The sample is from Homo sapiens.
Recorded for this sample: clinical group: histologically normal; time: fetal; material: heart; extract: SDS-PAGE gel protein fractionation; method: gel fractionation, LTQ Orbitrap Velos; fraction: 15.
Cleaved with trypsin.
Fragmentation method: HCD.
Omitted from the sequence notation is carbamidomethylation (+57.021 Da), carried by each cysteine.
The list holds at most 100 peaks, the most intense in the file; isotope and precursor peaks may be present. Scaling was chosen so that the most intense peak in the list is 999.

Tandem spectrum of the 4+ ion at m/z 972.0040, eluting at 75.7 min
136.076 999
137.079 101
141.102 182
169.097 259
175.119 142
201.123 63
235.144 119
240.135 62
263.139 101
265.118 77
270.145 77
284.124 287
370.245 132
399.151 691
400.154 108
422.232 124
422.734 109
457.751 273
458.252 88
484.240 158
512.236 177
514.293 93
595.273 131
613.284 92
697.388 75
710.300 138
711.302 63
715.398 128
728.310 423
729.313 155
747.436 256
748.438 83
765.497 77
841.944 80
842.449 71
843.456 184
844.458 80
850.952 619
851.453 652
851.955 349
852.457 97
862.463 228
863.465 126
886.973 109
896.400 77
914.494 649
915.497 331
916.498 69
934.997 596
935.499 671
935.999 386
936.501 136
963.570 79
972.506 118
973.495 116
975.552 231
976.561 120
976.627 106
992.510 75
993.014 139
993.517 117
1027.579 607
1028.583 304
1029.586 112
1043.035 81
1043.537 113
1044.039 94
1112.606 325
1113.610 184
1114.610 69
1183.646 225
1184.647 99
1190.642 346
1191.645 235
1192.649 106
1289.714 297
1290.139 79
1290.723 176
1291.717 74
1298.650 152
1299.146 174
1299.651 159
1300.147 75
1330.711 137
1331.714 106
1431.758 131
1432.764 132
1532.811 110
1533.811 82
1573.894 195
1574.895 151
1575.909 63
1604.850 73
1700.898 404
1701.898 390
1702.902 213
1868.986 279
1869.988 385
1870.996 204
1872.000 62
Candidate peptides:
1. (ac)-KGSITSVQAIYVPADDLTDPAPATTFAHLDATTVLSR | high
Modifications: acetylation on the N-terminus
Chemical formula: C172H274N44O58
Calculated monoisotopic mass: 3883.9844 Da
Precursor error: +0.7 ppm
Matched intensity: 88%
Protein: ATP synthase F(1) complex subunit beta, mitochondrial (ATP5F1B, P06576)
Protein's organism: Homo sapiens
Order not shown by the fragments: K1-V7, P13-L17, P20-A21, P22-A23, A31-S36
Peak labels:
136.076 Y immonium
137.079 Y immonium isotope
141.102 int. PA-CO
169.097 int. PA
175.119 y1
201.123 int. SI
235.144 int. YV-CO
240.135 int. APA
263.139 int. YV
270.145 int. PAT
284.124 int. PAD
399.151 int. PADD
400.154 int. PADD isotope
422.232 b8++
422.734 b8++ isotope
457.751 b9++
458.252 b9++ isotope
512.236 int. PADDL
514.293 b10++
613.284 int. PADDLT
697.388 b7-H2O
715.398 b7
747.436 y7
748.438 y7 isotope
841.944 y16-H2O++
842.449 y16-H2O++ isotope
843.456 b8
844.458 b8 isotope
850.952 y16++
851.453 y16++ isotope
851.955 y16++ 2nd isotope
852.457 y16++ 3rd isotope
862.463 y8
863.465 y8 isotope
914.494 b9
915.497 b9 isotope
916.498 b9 2nd isotope
934.997 y18++
935.499 y18++ isotope
935.999 y18++ 2nd isotope
936.501 y18++ 3rd isotope
975.552 y9
976.561 y9 isotope
992.510 y19++
993.014 y19++ isotope
993.517 y19++ 2nd isotope
1027.579 b10
1028.583 b10 isotope
1029.586 b10 2nd isotope
1043.035 y20++
1043.537 y20++ isotope
1044.039 y20++ 2nd isotope
1112.606 y10
1113.610 y10 isotope
1114.610 y10 2nd isotope
1183.646 y11
1184.647 y11 isotope
1190.642 b11
1191.645 b11 isotope
1192.649 b11 2nd isotope
1289.714 b12
1290.139 y25-NH3++
1290.723 b12 isotope
1291.717 b12 2nd isotope
1298.650 y25++
1299.146 y25++ isotope
1299.651 y25++ 2nd isotope
1300.147 y25++ 3rd isotope
1330.711 y12
1331.714 y12 isotope
1431.758 y13
1432.764 y13 isotope
1532.811 y14
1533.811 y14 isotope
1700.898 y16
1701.898 y16 isotope
1702.902 y16 2nd isotope
1868.986 y18
1869.988 y18 isotope
1870.996 y18 2nd isotope
1872.000 y18 3rd isotope